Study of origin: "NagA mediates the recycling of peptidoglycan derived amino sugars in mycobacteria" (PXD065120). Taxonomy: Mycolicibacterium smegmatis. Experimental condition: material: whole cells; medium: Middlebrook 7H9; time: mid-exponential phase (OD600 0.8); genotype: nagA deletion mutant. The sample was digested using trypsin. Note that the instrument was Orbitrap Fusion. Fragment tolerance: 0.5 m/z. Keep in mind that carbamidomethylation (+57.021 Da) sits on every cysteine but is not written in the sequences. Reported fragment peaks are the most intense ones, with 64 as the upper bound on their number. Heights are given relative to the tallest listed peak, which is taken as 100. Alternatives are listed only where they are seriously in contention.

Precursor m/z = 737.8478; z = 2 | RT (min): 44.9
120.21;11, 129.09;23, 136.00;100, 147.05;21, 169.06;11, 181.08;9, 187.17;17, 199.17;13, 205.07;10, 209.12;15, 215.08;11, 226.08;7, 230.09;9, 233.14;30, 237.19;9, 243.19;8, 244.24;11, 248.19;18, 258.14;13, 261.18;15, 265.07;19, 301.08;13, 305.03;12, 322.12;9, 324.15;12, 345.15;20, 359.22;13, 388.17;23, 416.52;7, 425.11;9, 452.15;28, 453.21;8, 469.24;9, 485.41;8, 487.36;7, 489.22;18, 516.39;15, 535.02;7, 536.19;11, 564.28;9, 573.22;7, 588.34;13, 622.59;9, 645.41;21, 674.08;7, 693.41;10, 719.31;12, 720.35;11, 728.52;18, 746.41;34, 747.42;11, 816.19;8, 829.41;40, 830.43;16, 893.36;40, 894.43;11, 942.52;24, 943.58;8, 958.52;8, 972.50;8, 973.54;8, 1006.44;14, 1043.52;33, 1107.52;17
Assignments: y1 +K = 147.05, y2 +P = 244.24, y3 +G = 301.08, y4 +S = 388.17, y5 +Q = 516.39, y6 +E = 645.41, y7 +T = 746.41, y8 +M[Oxidation] = 893.36, y9 +L = 1006.44, y10 +T = 1107.52, b2 +FG = 205.07, b4 +YT = 469.24, y1-H2O = 129.09, y2-H2O = 226.08, b2-H2O = 187.17, b5-H2O = 564.28, immonium Y = 136.00, y7+i = 747.42, y8+i = 894.43
ID: FGYTLM[Oxidation]TEQSGPK - confident
Formula: C65H99N15O22S
Calculated mass: 1473.6810 Da
Error: +0.0 ppm
Share of listed intensity explained: 40%
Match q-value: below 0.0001